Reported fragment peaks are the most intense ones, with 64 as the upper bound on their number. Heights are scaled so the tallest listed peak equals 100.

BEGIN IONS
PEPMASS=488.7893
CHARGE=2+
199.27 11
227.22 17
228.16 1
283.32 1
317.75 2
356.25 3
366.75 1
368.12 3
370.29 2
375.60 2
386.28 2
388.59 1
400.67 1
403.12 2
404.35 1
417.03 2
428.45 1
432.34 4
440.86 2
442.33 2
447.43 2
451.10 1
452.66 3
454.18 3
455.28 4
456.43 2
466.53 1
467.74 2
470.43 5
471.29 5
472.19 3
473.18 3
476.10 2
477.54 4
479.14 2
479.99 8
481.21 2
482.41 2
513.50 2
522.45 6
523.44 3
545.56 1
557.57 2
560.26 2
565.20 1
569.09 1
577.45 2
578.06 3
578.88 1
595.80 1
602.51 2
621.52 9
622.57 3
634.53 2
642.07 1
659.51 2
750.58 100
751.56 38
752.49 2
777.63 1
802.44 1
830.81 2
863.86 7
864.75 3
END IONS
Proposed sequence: LLEVFVEK (0.99)
Molecular formula: C47H77N9O13 | Bond coverage: 5 of 7 | From protein: DnaJ-like protein (SELMODRAFT_149573, D8RCY9)
Annotation:
a2+: 199.27
b2+: 227.22
b3+: 356.25
y7++: 432.34
b4+: 455.28
p-H2O++: 479.99
y4+: 522.45
y4+ M+1: 523.44
b5+: 602.51
y5+: 621.52
y5+ M+1: 622.57
y6+: 750.58
y6+ M+1: 751.56

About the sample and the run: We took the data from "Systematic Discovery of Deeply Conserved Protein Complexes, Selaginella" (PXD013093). The biological material was derived from Selaginella moellendorffii. The sample: run type: fraction series; material: green tissue; extract: native protein extract, size exclusion chromatography; fraction: SEC fraction 03. Enzyme used for proteolysis: trypsin. Instrument | Orbitrap Fusion Lumos. MS2 resolution: low (0.5 m/z tolerance).